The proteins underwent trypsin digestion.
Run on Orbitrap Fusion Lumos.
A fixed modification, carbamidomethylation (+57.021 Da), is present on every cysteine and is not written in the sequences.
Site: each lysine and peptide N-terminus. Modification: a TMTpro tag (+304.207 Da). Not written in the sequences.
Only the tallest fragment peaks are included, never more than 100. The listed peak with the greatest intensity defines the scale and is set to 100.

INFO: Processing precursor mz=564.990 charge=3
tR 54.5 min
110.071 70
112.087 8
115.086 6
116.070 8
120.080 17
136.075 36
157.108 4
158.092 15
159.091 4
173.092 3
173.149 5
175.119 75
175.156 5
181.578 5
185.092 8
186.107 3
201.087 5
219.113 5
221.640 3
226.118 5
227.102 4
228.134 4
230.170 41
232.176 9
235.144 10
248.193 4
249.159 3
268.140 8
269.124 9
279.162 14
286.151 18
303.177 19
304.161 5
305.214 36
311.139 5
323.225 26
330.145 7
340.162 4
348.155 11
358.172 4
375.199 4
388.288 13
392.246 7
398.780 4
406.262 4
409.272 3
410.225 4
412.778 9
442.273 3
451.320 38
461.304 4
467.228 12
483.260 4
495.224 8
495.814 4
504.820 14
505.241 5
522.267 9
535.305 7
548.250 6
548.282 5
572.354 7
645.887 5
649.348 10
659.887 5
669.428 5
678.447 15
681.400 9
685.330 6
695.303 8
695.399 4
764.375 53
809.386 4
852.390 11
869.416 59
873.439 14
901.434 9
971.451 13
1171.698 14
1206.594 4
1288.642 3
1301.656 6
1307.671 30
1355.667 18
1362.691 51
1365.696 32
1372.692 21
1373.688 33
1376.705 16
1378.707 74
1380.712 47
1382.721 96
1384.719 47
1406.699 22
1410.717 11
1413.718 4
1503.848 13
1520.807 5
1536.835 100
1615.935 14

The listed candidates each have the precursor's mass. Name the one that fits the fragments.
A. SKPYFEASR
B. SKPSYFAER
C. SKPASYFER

Answer: B (SKPSYFAER).

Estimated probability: 0.99
Ions assigned:
* 175.12 = y1
* 304.16 = y2
* 375.20 = y3
* 522.27 = y4
* 685.33 = y5
* 869.42 = y7
* 392.25 = b1
* 412.78 = b2^2+
* 461.30 = b3^2+
* 504.82 = b4^2+
* 1171.70 = b5
* 659.89 = b6^2+
* 695.40 = b7^2+
* 157.11 = y1-18
* 158.09 = y1-17
* 286.15 = y2-18
* 358.17 = y3-17
* 505.24 = y4-17
* 852.39 = y7-17
* 495.81 = b4-18^2+
* 330.15 = PSY-18 internal
* 348.16 = PSY internal
* 495.22 = PSYF internal
* 695.30 = PSYFAE internal
* 112.09 = Imm-R-17
* 120.08 = Imm-F
* 136.08 = Imm-Y
* 305.21 = tag ion